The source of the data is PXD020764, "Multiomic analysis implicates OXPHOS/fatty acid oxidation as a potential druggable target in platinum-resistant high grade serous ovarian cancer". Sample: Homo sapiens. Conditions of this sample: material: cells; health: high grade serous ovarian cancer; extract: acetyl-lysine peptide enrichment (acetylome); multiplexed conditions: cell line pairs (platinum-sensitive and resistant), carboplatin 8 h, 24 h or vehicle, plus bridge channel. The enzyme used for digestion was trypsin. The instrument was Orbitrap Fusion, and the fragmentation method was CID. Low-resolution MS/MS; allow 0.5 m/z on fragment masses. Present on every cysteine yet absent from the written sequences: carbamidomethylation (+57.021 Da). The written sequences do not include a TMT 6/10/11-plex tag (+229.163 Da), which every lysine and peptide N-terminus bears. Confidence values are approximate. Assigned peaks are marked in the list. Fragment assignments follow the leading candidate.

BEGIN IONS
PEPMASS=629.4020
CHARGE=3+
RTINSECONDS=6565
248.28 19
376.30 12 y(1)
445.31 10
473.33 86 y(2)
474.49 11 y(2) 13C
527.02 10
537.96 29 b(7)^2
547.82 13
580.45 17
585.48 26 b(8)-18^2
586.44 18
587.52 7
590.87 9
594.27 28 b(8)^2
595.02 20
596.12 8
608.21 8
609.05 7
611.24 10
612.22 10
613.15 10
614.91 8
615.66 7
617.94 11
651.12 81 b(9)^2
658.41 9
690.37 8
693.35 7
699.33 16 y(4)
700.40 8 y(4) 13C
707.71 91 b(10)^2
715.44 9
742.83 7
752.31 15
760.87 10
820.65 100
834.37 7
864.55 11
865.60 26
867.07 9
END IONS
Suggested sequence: ILPRSDYIIIPK
Conf.: secure, 98%
PTMs: only the fixed ones
Molecular formula: C84[13C]8H154N18[15N]2O21
Monoisotopic mass: 1885.1807 Da
Intensity explained: 48%
Protein's organism: Homo sapiens
Measured neutral mass: 1885.184 Da
Order not fixed by the main ion series: I1-Y7